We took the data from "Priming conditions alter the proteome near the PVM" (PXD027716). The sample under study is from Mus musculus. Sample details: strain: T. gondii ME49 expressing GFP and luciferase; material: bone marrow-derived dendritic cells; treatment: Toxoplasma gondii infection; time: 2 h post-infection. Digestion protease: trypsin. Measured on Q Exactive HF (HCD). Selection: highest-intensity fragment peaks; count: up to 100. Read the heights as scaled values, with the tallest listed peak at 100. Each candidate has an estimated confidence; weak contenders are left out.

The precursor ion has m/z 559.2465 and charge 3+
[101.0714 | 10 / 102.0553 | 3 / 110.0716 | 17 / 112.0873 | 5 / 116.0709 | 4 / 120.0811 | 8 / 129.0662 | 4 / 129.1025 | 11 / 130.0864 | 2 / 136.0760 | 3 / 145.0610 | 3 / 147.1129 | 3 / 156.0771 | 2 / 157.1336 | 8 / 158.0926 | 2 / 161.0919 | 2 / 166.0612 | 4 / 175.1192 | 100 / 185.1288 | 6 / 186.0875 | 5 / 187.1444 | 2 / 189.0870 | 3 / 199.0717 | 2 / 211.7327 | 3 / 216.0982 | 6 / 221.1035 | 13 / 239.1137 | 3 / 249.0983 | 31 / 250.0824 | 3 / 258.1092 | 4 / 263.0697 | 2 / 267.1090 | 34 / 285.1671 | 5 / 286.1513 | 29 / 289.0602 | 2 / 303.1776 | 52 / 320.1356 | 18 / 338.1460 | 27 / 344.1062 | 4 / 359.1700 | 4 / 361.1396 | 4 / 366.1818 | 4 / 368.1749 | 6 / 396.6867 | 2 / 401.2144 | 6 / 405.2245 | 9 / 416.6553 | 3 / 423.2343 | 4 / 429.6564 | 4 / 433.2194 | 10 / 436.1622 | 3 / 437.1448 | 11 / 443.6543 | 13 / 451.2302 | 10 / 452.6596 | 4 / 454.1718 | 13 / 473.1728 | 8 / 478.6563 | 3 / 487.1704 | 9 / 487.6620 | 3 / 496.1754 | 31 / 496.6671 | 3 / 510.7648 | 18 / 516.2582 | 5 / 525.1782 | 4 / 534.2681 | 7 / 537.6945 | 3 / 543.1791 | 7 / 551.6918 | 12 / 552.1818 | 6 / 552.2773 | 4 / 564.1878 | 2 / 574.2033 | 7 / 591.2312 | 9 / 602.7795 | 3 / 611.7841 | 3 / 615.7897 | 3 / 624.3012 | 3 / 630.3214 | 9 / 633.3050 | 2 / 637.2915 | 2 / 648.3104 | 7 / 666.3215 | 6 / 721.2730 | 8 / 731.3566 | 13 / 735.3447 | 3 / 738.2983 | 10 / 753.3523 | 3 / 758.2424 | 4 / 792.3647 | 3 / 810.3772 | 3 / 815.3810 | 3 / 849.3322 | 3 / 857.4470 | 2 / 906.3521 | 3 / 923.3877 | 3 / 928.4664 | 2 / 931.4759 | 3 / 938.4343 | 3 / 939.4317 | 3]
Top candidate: EHAITNSGQFHC[+47.9847]QR
Conf.: 90%
Alternative assignments: n/a
Formula: C67H102N24O25S | Monoisotopic mass: 1674.7169 Da | Matched intensity: 65% | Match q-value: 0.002 | Protein: Nck-associated protein 1-like (Nckap1l, Q8K1X4) | Position in protein: 327-340 | Organism: Mus musculus | Order not fixed by the main ion series: E1-H2
Ion assignments:
immonium Q	101.0714
a1	102.0553
immonium H	110.0716
immonium R-NH3	112.0873
immonium F	120.0811
internal-SG	145.0610
internal-AI-CO	157.1336
y1-NH3	158.0926
y1	175.1192
internal-AI	185.1288
internal-GQ	186.0875
internal-TN	216.0982
a2	239.1137
b2-H2O	249.0983
b2	267.1090
y2-H2O	285.1671
y2-NH3	286.1513
internal-HC[+47.9847]	289.0602
y2	303.1776
b3-H2O	320.1356
b3	338.1460
y5-NH3++	361.1396
b7-H2O++	368.1749
b8-H2O++	396.6867
a4	423.2343
b4-H2O	433.2194
y3-H2O	436.1622
y3-NH3	437.1448
b4	451.2302
y3	454.1718
b5-H2O	534.2681
b5	552.2773
internal-QFHC[+47.9847]	564.1878
y4-NH3	574.2033
y4	591.2312
b11-H2O++	602.7795
b11++	611.7841
b6-H2O	648.3104
b6	666.3215
y5-NH3	721.2730
b7-H2O	735.3447
y5	738.2983
b7	753.3523
b8-H2O	792.3647
b8	810.3772
y6-NH3	849.3322
y7-NH3	906.3521
y7	923.3877
b9	938.4343
b9 13C	939.4317